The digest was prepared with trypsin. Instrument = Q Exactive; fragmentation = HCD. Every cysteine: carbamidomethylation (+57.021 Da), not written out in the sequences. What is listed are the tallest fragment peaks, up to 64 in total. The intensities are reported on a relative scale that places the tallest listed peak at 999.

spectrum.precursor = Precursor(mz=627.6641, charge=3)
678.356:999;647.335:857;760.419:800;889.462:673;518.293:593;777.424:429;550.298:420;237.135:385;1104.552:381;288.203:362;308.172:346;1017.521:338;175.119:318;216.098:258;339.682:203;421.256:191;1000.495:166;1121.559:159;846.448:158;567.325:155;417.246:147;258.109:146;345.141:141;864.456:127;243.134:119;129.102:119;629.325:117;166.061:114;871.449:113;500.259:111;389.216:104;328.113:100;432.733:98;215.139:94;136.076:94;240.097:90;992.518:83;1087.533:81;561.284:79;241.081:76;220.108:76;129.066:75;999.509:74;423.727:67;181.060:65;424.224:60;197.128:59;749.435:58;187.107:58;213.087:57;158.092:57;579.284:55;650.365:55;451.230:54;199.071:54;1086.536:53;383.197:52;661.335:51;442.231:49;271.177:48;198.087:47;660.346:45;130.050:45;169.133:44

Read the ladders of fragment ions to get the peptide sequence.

Since the precursor at m/z 627.6641 has charge 3+, its neutral mass is 1879.970 Da.

The y series goes from the C-terminus, and its starting value is water plus a proton (19.018):
y1 175.119: +156.101 = R
y2 288.203: +113.084 = L/I
y3 417.246: +129.043 = a gap consistent with E
y4 518.293: +101.047 = T
y5 647.335: +129.042 = E
y6 760.419: +113.084 = L/I
y7 889.462: +129.043 = E
y8 1017.521: +128.059 = Q
y9 1104.552: +87.031 = S
How far from the last y ion to MH+? 776.43 = a gap of unknown composition

b ladder (N-terminus first), start = proton (1.007):
b2 237.135: +236.128 = a gap that could be H + V
b3 308.172: +71.037 = A
b4 421.256: +113.084 = L/I
b5 550.298: +129.042 = E
b6 678.356: +128.058 = Q
b7 777.424: +99.068 = V
b8 864.456: +87.032 = S
b9 992.518: +128.062 = Q
b10 1121.559: +129.041 = E

Together the steps give <gap 236.128>ALEQVSQELET<gap 129.043>LR, with each open stretch written as its mass. L stands for leucine or isoleucine, which have the same mass.

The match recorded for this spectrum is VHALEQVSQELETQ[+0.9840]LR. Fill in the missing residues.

VH weighs 236.127, for the gap of 236.128.
Q[+0.9840] weighs 129.043, for the gap of 129.043.
Calculated mass 1879.964 Da; observed 1879.970 Da.

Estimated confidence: very high
Ions assigned:
158.092  y1-NH3
175.119  y1
187.107  int VS
198.087  int SQ-H2O
215.139  int LE-CO
216.098  int SQ
237.135  b2
240.097  int EQ-H2O
243.134  int LE
258.109  int EQ
271.177  y2-NH3
288.203  y2
308.172  b3
339.682  b6 2+
345.141  int SQE
389.216  b7 2+
417.246  y3
421.256  b4
423.727  b8-H2O 2+
424.224  b8-NH3 2+
432.733  b8 2+
442.231  int ALEQ
451.230  int HALE
500.259  y8-H2O 2+
518.293  y4
550.298  b5
561.284  b10 2+
629.325  y5-H2O
647.335  y5
650.365  a6
660.346  b6-H2O
661.335  b6-NH3
678.356  b6
749.435  a7
760.419  y6
777.424  b7
846.448  b8-H2O
864.456  b8
871.449  y7-H2O
889.462  y7
992.518  b9
999.509  y8-H2O
1000.495  y8-NH3
1017.521  y8
1086.536  y9-H2O
1087.533  y9-NH3
1104.552  y9
1121.559  b10